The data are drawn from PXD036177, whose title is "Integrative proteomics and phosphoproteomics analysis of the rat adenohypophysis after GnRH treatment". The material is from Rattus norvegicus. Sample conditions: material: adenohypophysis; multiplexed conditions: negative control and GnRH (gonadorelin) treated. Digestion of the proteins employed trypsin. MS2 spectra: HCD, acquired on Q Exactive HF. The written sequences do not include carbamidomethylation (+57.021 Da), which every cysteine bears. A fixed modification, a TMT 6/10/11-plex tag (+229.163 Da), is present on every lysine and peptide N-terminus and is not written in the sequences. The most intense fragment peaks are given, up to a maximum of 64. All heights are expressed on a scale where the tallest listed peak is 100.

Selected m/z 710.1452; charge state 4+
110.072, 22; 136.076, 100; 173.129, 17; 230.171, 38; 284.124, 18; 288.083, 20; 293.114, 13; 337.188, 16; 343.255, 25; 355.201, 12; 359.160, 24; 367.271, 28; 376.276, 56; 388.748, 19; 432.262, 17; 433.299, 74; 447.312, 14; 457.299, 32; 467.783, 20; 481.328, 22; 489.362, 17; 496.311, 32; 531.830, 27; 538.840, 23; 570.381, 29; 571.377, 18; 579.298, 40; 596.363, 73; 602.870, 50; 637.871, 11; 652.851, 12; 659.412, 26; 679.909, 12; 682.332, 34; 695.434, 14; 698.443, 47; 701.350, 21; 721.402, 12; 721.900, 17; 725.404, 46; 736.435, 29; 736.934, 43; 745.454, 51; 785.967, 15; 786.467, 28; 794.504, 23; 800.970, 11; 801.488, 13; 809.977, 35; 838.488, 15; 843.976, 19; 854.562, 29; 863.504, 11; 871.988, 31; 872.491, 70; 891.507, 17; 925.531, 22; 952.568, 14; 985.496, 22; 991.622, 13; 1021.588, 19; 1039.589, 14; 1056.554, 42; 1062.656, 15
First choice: VQLQN[Deamidated]GDAYEATIQDIDKK (strong)
Mods: deamidation on N5
Chemical formula: C116[13C]12H208N27[15N]3O41
Calculated monoisotopic mass: 2836.5427 Da
Share of listed intensity explained: 38%
Cleavages seen: 12 of 18
Protein match: Serine protease HTRA3 (Htra3, D3ZA76)
Organism: Rattus norvegicus
Observed mass: 2836.552 Da
Stretches of unproven order: V1-Q2, N5-A8, A11-T12, I16-D17
Peak annotations:
136.076: imm(Y)
376.276: y1
745.454: y9^2
602.870: y6^2
698.443: b4
736.934: y9-NH3^2
1056.554: b8
230.171: tag ion
809.977: y10^2
457.299: b2
570.381: b3
367.271: y2^2
659.412: y7^2
538.840: y5^2
481.328: y4^2
288.083: internal-N[Deamidated]GD
891.507: y11^2
800.970: y10-H2O^2